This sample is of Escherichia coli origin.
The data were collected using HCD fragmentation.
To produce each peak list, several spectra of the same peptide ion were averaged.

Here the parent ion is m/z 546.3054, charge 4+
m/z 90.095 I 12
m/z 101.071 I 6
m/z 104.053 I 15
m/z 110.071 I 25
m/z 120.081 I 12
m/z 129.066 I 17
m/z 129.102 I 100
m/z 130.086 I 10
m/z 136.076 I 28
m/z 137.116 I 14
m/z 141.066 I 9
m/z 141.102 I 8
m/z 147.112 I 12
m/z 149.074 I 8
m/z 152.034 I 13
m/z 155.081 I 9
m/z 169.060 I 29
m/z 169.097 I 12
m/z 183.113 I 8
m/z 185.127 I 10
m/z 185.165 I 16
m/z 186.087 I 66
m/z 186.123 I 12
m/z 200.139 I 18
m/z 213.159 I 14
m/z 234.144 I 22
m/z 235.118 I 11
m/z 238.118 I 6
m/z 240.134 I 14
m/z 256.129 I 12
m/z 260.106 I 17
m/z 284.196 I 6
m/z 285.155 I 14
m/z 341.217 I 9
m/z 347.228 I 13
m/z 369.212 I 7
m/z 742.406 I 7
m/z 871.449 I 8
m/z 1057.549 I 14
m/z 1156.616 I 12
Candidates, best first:
1. PGTIK(+8.01)PHTKFESEVYILSK [0.90]
Mods: a heavy SILAC label on K5 | Calculated monoisotopic mass: 2181.1925 Da | Intensity explained: 40% | Backbone bonds with an ion: 6 of 18 | Residues the ladder does not order: P1-G2, K5-I16
Marked peaks: 110.071: immonium H, 120.081: immonium F, 129.102: y1-H2O, 130.086: y1-NH3, 136.076: immonium Y, 147.112: y1, 155.081: b2, 234.144: y2, 238.118: b3-H2O, 256.129: b3, 341.217: a4, 347.228: y3, 369.212: b4